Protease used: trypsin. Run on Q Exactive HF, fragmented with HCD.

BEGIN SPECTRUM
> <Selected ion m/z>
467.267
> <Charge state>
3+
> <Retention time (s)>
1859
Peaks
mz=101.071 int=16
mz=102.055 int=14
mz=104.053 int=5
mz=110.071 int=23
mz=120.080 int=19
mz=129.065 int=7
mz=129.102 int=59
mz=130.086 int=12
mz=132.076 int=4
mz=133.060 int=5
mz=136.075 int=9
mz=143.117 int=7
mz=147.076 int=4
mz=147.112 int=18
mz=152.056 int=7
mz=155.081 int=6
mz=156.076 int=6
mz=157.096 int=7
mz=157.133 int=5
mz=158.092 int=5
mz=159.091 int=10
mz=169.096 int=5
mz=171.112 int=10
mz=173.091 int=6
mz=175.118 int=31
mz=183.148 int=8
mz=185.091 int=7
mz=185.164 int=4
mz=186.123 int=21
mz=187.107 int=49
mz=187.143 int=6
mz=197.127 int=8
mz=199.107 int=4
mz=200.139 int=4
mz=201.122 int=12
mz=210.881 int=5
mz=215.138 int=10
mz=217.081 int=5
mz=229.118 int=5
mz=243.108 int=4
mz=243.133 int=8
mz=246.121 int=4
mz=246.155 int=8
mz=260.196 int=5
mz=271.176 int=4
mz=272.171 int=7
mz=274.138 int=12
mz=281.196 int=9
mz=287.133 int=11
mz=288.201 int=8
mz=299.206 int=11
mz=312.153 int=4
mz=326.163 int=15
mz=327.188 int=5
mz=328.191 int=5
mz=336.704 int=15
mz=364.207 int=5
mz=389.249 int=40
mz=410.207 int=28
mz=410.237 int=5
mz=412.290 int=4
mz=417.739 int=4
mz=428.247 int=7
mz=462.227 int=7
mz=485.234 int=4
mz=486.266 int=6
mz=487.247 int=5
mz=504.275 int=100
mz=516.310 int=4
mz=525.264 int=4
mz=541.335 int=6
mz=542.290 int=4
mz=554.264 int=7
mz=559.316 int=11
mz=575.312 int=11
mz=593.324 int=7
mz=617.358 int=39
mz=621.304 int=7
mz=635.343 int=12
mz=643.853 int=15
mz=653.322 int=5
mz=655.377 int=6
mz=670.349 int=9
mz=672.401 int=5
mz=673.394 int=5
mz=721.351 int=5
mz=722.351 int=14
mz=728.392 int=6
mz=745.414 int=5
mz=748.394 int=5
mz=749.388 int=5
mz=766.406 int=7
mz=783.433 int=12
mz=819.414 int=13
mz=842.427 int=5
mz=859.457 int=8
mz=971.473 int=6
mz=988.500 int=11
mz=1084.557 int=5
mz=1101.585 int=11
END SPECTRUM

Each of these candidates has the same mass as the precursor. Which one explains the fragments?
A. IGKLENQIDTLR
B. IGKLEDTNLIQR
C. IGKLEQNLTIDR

Answer: A
Series b and y, matched ions: 17 for A, 10 for B and 13 for C.

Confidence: 99%
Annotation: imm. Q (101.071), imm. E (102.055), a2 (143.117), y1-NH3 (158.092), b2 (171.112), y1 (175.118), y3-H2O(2+) (186.123), internal-TL-CO (187.143), internal-TL-H2O (197.127), internal-ID-CO (201.122), internal-TL (215.138), internal-DT (217.081), internal-ID (229.118), internal-NQ (243.108), internal-LE (243.133), y2-NH3 (271.176), b3-H2O (281.196), y2 (288.201), b3 (299.206), b6(2+) (328.191), y6-H2O(2+) (364.207), y3 (389.249), b4 (412.290), internal-GKLE (428.247), internal-LENQ (485.234), y4-H2O (486.266), y4-NH3 (487.247), y4 (504.275), b5 (541.335), y9-H2O(2+) (542.290), y5 (617.358), y11-NH3(2+) (635.343), y11(2+) (643.853), b6 (655.377), y6-NH3 (728.392), y6 (745.414), b7-NH3 (766.406), b7 (783.433), y7-NH3 (842.427), y7 (859.457), y8-NH3 (971.473), y8 (988.500), y9-NH3 (1084.557), y9 (1101.585)